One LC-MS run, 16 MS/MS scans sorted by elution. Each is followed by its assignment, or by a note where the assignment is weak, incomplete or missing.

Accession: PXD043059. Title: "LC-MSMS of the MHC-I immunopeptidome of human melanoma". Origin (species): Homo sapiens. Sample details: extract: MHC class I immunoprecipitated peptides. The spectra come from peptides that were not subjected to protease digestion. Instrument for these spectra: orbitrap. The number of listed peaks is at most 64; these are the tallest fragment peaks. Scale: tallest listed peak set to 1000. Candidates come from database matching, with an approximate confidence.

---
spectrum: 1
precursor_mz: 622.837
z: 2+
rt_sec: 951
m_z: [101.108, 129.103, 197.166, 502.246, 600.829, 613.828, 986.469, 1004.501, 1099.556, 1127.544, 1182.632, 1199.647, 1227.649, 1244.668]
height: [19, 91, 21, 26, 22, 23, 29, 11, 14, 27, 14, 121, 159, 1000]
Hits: unassigned
Precursor neutral mass: 1243.659 Da

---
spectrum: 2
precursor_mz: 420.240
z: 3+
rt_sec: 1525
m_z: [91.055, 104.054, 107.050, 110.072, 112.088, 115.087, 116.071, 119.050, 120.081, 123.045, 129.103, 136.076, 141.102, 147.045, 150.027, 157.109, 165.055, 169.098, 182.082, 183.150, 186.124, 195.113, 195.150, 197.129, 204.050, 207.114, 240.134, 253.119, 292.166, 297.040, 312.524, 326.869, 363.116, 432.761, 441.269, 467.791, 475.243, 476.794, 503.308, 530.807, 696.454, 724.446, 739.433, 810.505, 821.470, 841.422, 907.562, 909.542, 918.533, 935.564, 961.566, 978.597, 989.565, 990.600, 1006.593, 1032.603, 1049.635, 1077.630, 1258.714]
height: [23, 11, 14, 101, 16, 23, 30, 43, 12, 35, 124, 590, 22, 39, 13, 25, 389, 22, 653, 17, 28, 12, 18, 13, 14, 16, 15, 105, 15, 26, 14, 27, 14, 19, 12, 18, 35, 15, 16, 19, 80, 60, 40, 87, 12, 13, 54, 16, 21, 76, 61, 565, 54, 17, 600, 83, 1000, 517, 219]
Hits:
#1 RSKPRNVPAAY (confidence 0.85)
Taxon: Homo sapiens; Precursor neutral mass: 1257.698 Da; Stretches of unproven order: R1-N6, V7-P8
Fragment assignments: 112.088 -> immonium R-NH3, 136.076 -> immonium Y, 141.102 -> int(PA-CO), 169.098 -> int(PA), 182.082 -> y1, 197.129 -> int(VP), 240.134 -> int(PAA), 253.119 -> y2, 530.807 -> b10-NH3++, 739.433 -> b6, 821.470 -> b7-NH3, 907.562 -> a8, 918.533 -> b8-NH3, 935.564 -> b8, 978.597 -> a9, 989.565 -> b9-NH3, 1006.593 -> b9, 1049.635 -> a10, 1077.630 -> b10

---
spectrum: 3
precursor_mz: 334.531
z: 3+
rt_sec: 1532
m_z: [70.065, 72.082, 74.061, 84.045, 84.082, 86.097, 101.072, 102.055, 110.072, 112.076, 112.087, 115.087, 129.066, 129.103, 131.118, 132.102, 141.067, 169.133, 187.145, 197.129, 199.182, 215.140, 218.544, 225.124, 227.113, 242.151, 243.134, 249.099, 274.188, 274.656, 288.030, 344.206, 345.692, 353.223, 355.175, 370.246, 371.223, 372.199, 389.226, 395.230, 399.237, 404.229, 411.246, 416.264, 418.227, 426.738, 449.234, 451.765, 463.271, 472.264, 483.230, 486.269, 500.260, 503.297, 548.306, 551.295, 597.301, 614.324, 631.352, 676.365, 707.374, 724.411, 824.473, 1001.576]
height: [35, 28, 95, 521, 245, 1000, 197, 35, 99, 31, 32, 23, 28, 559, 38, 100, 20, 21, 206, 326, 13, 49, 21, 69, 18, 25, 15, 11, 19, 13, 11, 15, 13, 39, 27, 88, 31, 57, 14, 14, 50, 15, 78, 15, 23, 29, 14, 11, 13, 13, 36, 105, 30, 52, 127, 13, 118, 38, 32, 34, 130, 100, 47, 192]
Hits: no peptide assigned
Precursor neutral mass: 1000.571 Da

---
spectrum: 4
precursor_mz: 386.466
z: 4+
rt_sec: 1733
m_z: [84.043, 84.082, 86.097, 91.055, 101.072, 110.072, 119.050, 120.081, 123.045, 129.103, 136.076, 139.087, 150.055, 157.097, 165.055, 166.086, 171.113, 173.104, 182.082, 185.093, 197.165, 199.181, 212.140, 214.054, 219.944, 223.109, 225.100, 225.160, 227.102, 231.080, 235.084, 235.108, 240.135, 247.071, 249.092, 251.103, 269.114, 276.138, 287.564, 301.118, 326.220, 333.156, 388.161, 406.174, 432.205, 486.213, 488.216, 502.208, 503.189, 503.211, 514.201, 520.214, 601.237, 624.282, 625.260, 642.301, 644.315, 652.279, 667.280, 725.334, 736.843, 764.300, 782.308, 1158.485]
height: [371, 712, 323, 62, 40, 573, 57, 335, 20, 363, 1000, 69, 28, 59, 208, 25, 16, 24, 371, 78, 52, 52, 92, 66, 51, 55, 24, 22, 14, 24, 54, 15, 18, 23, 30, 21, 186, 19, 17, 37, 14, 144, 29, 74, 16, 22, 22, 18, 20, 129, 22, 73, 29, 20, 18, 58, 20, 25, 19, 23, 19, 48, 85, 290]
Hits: unassigned
Precursor neutral mass: 1541.835 Da

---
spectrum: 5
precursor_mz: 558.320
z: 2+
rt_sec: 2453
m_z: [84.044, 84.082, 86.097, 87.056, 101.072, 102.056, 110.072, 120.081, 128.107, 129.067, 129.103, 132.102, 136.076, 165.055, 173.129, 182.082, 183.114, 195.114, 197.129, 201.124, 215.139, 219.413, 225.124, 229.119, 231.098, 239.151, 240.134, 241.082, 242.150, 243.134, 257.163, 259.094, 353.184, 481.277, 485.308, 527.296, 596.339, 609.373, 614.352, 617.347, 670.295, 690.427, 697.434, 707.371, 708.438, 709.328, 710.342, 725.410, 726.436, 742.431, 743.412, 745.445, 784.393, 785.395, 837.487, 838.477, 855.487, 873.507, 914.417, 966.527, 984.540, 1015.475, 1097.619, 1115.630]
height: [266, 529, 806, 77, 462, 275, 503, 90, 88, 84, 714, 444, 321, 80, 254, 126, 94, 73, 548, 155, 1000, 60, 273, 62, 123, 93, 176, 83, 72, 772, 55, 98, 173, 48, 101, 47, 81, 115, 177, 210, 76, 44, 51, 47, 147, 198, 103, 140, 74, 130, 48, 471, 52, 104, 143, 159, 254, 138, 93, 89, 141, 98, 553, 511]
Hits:
#1 ELQKKVEEL (confidence 0.90)
#2 ELQKVKEEI (confidence 0.10)
The evidence is split between these peptides.
Taxon: Homo sapiens; Precursor neutral mass: 1114.625 Da; Stretches of unproven order: E1-L2, K5-V6
Fragment assignments for the leading candidate: 84.044 -> immonium E-H2O, 84.082 -> immonium K-NH3, 86.097 -> immonium L/I, 101.072 -> immonium Q, 102.056 -> a1, 132.102 -> y1, 201.124 -> int(VE-CO), 215.139 -> a2, 225.124 -> b2-H2O, 229.119 -> int(VE), 231.098 -> int(EE-CO), 241.082 -> int(EE-H2O), 242.150 -> int(LQ), 243.134 -> b2, 257.163 -> int(QK), 259.094 -> int(EE), 353.184 -> b3-H2O, 481.277 -> b4-H2O, 485.308 -> int(KKVE), 609.373 -> b5-H2O, 617.347 -> y5, 708.438 -> b6-H2O, 726.436 -> b6, 745.445 -> y6, 837.487 -> b7-H2O, 838.477 -> b7-NH3, 855.487 -> b7, 873.507 -> y7, 966.527 -> b8-H2O, 984.540 -> b8, 1115.630 -> prec

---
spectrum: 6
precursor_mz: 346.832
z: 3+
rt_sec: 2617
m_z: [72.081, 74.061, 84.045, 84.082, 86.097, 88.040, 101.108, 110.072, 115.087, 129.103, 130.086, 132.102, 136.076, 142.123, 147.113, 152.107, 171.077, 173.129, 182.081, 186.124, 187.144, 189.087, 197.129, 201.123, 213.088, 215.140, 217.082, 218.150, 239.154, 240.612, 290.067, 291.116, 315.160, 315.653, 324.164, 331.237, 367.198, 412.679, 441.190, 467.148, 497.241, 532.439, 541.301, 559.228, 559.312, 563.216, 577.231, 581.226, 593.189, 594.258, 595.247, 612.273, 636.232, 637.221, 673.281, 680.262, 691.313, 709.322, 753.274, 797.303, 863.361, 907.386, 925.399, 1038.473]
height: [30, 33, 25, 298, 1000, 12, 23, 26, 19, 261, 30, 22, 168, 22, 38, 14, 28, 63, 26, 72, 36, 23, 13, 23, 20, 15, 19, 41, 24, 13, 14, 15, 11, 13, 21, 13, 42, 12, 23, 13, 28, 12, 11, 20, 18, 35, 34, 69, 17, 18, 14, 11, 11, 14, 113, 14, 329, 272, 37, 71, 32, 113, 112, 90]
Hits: no reliable match
Precursor neutral mass: 1037.474 Da

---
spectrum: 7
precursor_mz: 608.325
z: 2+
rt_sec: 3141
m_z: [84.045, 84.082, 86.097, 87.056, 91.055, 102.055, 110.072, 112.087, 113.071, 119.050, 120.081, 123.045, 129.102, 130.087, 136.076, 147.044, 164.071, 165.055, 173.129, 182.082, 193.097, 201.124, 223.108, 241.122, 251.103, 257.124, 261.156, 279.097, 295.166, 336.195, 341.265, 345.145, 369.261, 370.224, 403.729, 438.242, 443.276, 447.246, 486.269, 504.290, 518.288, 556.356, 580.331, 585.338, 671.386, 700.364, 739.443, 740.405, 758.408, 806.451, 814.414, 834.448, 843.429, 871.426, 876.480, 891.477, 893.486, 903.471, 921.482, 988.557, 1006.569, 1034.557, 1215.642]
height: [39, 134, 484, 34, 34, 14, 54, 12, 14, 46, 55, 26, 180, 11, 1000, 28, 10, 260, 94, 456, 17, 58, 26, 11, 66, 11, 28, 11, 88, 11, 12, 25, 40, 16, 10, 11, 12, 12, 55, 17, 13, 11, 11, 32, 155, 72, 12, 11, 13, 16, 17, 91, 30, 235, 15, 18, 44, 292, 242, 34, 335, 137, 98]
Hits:
#1 GTKRIDYSLY (confidence 0.95)
Taxon: Homo sapiens; Precursor neutral mass: 1214.635 Da; Stretches of unproven order: G1-R4
Fragment assignments: 84.082 -> immonium K-NH3, 86.097 -> immonium L/I, 112.087 -> immonium R-NH3, 136.076 -> immonium Y, 164.071 -> y1-H2O, 173.129 -> int(SL-CO), 182.082 -> y1, 201.124 -> int(SL), 223.108 -> int(YS-CO), 251.103 -> int(YS), 279.097 -> int(DY), 295.166 -> y2, 336.195 -> b6++, 443.276 -> b4, 556.356 -> b5, 671.386 -> b6, 806.451 -> a7, 834.448 -> b7, 893.486 -> a8, 903.471 -> b8-H2O, 921.482 -> b8, 1006.569 -> a9, 1034.557 -> b9, 1215.642 -> prec
Probably mixed in: RITDVDNGYY, 2+, precursor 608.29. Ions: 345.145 -> y2, 486.269 -> b4, 585.338 -> b5, 700.364 -> b6, 814.414 -> b7, 871.426 -> b8

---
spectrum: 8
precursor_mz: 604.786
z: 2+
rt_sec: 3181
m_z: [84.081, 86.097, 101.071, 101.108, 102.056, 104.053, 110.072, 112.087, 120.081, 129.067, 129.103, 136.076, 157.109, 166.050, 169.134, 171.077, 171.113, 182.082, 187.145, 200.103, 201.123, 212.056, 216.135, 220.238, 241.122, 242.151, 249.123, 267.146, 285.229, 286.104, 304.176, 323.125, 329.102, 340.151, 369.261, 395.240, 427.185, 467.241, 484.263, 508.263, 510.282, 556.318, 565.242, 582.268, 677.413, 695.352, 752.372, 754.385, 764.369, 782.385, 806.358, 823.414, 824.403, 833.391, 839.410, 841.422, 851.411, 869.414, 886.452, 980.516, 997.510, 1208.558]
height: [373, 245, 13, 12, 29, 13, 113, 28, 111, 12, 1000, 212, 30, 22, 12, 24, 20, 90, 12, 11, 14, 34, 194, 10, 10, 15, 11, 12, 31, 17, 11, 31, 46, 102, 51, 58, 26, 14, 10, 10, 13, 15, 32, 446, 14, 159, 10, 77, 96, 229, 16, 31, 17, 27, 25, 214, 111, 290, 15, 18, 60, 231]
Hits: no confident match
Precursor neutral mass: 1207.557 Da

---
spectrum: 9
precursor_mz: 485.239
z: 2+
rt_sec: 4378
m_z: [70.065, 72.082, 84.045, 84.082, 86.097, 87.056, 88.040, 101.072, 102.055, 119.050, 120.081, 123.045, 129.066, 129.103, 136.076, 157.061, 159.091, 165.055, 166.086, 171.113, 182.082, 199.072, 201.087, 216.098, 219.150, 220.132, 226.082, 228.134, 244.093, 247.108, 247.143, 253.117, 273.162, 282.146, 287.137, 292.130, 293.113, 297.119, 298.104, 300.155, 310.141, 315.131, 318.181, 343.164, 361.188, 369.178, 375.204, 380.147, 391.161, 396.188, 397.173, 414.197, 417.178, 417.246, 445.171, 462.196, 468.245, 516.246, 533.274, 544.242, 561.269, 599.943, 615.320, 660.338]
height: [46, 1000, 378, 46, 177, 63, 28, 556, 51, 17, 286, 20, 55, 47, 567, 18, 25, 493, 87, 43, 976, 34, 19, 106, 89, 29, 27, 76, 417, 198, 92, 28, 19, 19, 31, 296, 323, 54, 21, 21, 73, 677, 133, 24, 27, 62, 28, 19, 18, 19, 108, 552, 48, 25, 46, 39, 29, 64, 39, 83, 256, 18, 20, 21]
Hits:
#1 NEAVFVQY (confidence 0.95)
Taxon: Homo sapiens; Precursor neutral mass: 968.463 Da; Stretches of unproven order: N1-E2
Fragment assignments: 72.082 -> immonium V, 84.045 -> immonium E-H2O, 87.056 -> a1, 101.072 -> immonium Q, 102.055 -> immonium E, 120.081 -> immonium F, 136.076 -> immonium Y, 171.113 -> int(AV), 182.082 -> y1, 201.087 -> int(EA), 216.098 -> a2, 219.150 -> int(VF-CO), 226.082 -> b2-H2O, 228.134 -> int(VQ), 244.093 -> b2, 247.143 -> int(VF), 282.146 -> int(EAV-H2O), 287.137 -> a3, 292.130 -> y2-H2O, 293.113 -> y2-NH3, 297.119 -> b3-H2O, 298.104 -> b3-NH3, 300.155 -> int(EAV), 310.141 -> y2, 315.131 -> b3, 318.181 -> int(AVF), 375.204 -> int(FVQ), 396.188 -> b4-H2O, 397.173 -> b4-NH3, 414.197 -> b4, 533.274 -> a5, 544.242 -> b5-NH3, 561.269 -> b5, 660.338 -> b6

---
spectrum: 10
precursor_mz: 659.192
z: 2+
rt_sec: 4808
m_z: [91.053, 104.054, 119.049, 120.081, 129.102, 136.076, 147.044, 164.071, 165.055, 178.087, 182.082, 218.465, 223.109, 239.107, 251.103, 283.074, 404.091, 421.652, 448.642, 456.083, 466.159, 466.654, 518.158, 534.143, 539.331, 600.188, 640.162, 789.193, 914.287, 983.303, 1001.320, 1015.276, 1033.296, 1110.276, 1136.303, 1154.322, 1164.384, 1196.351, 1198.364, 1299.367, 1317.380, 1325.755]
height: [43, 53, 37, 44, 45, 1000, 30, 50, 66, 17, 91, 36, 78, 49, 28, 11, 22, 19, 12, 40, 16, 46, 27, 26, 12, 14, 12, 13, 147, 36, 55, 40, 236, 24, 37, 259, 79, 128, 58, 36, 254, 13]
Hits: unknown
Precursor neutral mass: 1316.369 Da

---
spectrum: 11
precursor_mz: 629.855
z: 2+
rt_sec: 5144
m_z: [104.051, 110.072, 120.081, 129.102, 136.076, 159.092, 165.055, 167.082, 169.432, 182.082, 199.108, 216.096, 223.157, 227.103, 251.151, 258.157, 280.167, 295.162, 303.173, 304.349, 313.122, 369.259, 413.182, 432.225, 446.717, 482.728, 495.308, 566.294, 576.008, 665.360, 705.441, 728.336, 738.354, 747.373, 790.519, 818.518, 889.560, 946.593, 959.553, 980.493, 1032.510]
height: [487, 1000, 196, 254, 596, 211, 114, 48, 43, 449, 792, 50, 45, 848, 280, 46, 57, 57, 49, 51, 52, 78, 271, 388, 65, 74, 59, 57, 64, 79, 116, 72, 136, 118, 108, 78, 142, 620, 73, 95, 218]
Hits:
#1 RLPQPLIAGMY (confidence 0.95)
Taxon: Homo sapiens; Precursor neutral mass: 1257.695 Da; Stretches of unproven order: R1-Q4, P5-L6
Fragment assignments: 104.051 -> immonium M, 136.076 -> immonium Y, 182.082 -> y1, 313.122 -> y2, 495.308 -> b4, 705.441 -> b6, 818.518 -> b7, 889.560 -> b8, 946.593 -> b9

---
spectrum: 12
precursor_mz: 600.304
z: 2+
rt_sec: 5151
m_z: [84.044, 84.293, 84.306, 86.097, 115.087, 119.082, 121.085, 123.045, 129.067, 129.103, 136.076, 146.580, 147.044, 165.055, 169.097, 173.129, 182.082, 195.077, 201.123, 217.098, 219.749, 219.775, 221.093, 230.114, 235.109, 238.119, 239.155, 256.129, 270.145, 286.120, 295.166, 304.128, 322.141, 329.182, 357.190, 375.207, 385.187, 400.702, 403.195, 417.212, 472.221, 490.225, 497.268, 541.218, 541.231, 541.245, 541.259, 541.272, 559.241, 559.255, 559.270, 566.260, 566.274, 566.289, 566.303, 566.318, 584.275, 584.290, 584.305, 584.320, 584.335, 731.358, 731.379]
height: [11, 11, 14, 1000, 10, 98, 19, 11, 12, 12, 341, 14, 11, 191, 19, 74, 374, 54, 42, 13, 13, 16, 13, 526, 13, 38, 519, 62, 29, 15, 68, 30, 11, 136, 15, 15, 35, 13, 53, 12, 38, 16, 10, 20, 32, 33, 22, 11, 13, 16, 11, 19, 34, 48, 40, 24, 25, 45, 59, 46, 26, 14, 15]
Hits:
#1 TQVPASFSSLY (confidence 0.95)
Taxon: Homo sapiens; Precursor neutral mass: 1198.593 Da; Stretches of unproven order: T1-Q2, P4-A5
Fragment assignments: 84.044 -> immonium Q-NH3, 86.097 -> immonium L/I, 136.076 -> immonium Y, 169.097 -> int(PA), 173.129 -> int(SL-CO), 182.082 -> y1, 201.123 -> int(SL), 217.098 -> int(SF-H2O), 230.114 -> b2, 235.109 -> int(SF), 238.119 -> int(PAS-H2O), 256.129 -> int(PAS), 295.166 -> y2, 304.128 -> int(SFS-H2O), 322.141 -> int(SFS), 329.182 -> b3, 403.195 -> int(PASF), 497.268 -> b5, 566.289 -> b6-H2O, 584.305 -> b6, 731.379 -> b7

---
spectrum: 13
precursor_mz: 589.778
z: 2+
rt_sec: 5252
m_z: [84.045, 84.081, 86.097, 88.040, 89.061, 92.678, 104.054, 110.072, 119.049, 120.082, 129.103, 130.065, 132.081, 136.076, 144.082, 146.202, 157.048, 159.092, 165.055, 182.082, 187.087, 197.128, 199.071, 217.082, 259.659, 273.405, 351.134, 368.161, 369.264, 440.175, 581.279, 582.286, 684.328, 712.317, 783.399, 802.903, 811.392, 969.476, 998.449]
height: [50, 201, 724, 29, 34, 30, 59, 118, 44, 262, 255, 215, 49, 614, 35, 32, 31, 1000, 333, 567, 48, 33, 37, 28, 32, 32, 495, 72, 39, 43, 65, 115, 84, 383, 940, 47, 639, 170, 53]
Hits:
#1 RYFGGMVWY (confidence 0.80)
Precursor neutral mass: 1177.541 Da
Fragment assignments: 104.054 -> immonium M, 120.082 -> immonium F, 136.076 -> immonium Y, 159.092 -> immonium W, 182.082 -> y1, 368.161 -> y2, 581.279 -> b5, 684.328 -> a6, 712.317 -> b6, 783.399 -> a7, 811.392 -> b7

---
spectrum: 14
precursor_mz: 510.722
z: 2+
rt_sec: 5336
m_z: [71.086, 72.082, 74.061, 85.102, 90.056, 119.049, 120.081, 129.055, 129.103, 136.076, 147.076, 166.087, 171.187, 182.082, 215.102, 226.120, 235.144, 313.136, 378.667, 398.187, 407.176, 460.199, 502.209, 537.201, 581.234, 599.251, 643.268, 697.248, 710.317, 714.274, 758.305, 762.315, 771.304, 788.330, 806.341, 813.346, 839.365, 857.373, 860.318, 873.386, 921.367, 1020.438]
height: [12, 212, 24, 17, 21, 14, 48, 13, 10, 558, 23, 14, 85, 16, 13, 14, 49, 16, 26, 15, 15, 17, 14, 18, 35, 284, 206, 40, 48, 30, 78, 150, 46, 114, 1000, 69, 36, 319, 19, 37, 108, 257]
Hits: no peptide assigned
Precursor neutral mass: 1019.429 Da

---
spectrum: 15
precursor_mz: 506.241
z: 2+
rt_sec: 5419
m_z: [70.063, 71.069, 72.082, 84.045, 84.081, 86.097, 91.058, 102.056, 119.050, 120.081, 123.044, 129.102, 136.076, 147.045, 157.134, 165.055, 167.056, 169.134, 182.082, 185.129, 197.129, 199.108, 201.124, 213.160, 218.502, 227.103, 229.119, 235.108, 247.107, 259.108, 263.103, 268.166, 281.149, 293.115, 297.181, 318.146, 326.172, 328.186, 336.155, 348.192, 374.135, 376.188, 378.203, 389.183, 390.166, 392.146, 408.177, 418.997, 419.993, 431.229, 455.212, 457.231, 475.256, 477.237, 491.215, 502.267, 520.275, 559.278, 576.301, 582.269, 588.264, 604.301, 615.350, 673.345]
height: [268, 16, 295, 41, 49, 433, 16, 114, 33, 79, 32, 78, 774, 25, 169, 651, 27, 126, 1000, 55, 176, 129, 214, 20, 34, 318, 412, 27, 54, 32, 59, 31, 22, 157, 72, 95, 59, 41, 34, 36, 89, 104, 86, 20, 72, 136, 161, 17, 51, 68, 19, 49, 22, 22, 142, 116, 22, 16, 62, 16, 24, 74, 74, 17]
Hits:
#1 VEFDLPEY (confidence 0.80)
Precursor neutral mass: 1010.467 Da
Fragment assignments: 72.082 -> immonium V, 84.045 -> immonium E-H2O, 86.097 -> immonium L/I, 102.056 -> immonium E, 120.081 -> immonium F, 136.076 -> immonium Y, 182.082 -> y1, 199.108 -> int(PE-CO), 201.124 -> a2, 227.103 -> int(PE), 229.119 -> b2, 235.108 -> int(FD-CO), 263.103 -> int(FD), 293.115 -> y2-H2O, 326.172 -> int(DLP), 348.192 -> a3, 374.135 -> int(EFD-H2O), 376.188 -> b3, 390.166 -> y3-H2O, 392.146 -> int(EFD), 408.177 -> y3, 455.212 -> int(DLPE), 491.215 -> b4, 576.301 -> a5, 604.301 -> b5

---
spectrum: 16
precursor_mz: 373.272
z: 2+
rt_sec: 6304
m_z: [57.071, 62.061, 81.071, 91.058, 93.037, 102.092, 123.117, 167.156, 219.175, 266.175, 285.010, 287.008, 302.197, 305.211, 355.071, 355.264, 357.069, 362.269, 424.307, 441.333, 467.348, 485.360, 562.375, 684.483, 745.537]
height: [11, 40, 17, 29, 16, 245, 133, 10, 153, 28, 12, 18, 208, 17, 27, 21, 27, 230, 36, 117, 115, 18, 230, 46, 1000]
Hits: unassigned
Precursor neutral mass: 744.529 Da